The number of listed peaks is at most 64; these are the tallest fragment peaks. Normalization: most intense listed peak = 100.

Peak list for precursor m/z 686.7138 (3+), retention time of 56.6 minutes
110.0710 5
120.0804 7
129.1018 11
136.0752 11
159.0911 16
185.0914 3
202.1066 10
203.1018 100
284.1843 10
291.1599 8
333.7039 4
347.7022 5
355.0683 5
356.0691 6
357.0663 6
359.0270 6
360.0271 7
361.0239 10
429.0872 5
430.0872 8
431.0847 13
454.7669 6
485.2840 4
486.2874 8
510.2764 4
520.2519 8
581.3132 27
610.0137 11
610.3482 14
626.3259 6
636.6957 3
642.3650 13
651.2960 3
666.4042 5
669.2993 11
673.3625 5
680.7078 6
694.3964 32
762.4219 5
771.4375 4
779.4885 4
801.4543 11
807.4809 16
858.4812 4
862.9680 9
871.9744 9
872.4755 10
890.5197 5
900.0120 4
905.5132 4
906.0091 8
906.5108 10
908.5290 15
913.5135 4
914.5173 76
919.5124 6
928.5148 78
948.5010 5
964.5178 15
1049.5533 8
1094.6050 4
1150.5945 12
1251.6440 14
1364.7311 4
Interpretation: RQPQAIITWYKRGGSLPS
Conf.: near certain
Calculated mass: 2057.1170 Da
Share of listed intensity explained: 59%
Bonds covered: 11 of 17
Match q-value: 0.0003
Protein match: Basement membrane-specific heparan sulfate proteoglycan core protein (HSPG2, P98160)
Position in protein: 2655-2672
Order taken from the database: R1-Q4, G13-S15, P17-S18
Peak annotations:
  136.0752 imm Y
  159.0911 imm W
  185.0914 y2-18
  203.1018 y2
  291.1599 b5^2
  347.7022 b6^2
  454.7669 b8^2
  510.2764 b4
  581.3132 b5
  626.3259 y11^2
  666.4042 a6
  673.3625 y7
  680.7078 p-18^3
  694.3964 b6
  771.4375 b12^2
  779.4885 a7
  801.4543 y8
  807.4809 b7
  862.9680 b15-18^2
  871.9744 b15^2
  872.4755 b15^2 13C
  890.5197 b8-18
  908.5290 b8
  919.5124 b16-18^2
  928.5148 b16^2
  964.5178 y9
  1094.6050 b9
  1150.5945 y10
  1251.6440 y11
  1364.7311 y12

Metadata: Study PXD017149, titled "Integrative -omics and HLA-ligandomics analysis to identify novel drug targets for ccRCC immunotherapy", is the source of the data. Sampled organism(s): Homo sapiens. The sample: material: tumor tissue; clinical group: clear cell renal cell carcinoma; extract: HLA class II peptides (Tü39 and L243 immunoprecipitation). Which protease was used? None; the peptides were measured undigested. MS2 spectra: HCD, acquired on LTQ Orbitrap.